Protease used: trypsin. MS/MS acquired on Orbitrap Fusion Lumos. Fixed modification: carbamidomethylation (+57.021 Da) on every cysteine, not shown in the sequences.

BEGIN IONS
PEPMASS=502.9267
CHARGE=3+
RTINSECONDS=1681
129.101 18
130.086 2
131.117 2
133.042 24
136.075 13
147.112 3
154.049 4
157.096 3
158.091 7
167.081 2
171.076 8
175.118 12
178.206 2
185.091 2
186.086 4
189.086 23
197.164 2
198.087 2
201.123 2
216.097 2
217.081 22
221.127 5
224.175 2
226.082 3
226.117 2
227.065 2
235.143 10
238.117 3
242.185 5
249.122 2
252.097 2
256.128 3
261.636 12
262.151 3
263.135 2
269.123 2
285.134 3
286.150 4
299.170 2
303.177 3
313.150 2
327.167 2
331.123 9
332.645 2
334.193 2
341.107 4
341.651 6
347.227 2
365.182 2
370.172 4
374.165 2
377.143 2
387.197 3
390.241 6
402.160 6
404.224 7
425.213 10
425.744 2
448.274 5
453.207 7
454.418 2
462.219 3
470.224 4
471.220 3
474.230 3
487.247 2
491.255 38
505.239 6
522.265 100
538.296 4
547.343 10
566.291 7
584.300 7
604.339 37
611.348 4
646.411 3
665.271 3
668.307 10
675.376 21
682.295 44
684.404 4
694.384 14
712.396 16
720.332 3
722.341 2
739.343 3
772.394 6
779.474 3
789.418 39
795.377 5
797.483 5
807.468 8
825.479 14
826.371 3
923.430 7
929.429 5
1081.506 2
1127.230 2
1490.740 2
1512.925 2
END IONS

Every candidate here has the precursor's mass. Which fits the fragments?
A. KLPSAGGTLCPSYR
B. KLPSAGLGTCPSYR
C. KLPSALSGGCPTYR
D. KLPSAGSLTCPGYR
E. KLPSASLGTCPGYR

Candidate A. b and y ion matches: 12 for A, 9 for B, 3 for C, 3 for D and 5 for E.

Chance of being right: 99%
Labelled peaks: imm C(cam) 133.042, imm Y 136.075, y1-NH3 158.091, y1 175.118, internal-AGG 186.086, internal-SAG-H2O 198.087, internal-SAG 216.097, b2-H2O 224.175, internal-PSA-H2O 238.117, b2 242.185, internal-PSA 256.128, y4++ 261.636, internal-PSAG 313.150, y5-H2O++ 332.645, y5++ 341.651, internal-PSAGG 370.172, y3 425.213, internal-PSAGGT 471.220, y4-NH3 505.239, y4 522.265, b7 611.348, y5-NH3 665.271, y5 682.295, a8 684.404, b8-H2O 694.384, b8 712.396, y6 795.377, a9 797.483, b9-H2O 807.468, b9 825.479, y10 1081.506